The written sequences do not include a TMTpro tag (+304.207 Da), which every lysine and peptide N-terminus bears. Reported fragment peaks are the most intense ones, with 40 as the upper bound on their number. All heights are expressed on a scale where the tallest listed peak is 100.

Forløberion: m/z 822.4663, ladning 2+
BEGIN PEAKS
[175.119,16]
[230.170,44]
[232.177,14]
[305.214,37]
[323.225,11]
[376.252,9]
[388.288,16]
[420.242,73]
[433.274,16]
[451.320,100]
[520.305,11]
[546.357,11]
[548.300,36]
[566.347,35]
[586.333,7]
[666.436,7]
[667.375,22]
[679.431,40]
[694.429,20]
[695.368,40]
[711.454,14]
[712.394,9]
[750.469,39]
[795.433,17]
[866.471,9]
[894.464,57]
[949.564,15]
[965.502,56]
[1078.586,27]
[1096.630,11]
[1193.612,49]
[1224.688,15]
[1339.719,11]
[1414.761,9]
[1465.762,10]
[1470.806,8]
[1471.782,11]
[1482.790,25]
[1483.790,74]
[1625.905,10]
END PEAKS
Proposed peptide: DQFQAALDK, probability 0.99
Mods: only the fixed ones | Mass error: +0.3 ppm | Matched intensity: 64% | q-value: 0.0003 | Order not fixed by the main ion series: Q4-A5
Peak labels: 451.320: y1, 566.347: y2, 679.431: y3, 750.469: y4, 949.564: y6, 1096.630: y7, 1224.688: y8, 420.242: b1, 548.300: b2, 695.368: b3, 894.464: b5, 965.502: b6, 1078.586: b7, 1193.612: b8, 520.305: a2, 667.375: a3, 866.471: a5, 305.214: whole tag

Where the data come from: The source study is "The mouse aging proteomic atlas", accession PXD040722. The sample comes from Mus musculus. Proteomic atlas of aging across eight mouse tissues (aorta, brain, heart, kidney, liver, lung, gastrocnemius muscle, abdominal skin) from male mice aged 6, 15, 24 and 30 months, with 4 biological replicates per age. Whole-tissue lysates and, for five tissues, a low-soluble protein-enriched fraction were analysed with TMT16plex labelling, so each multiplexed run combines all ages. Sample conditions: strain: C57BL/6J; genotype: wild type; mixed in run: ages 6, 15, 24 and 30 months. Enzymatic digestion was performed using trypsin. For these measurements the instrument was Orbitrap Fusion Lumos.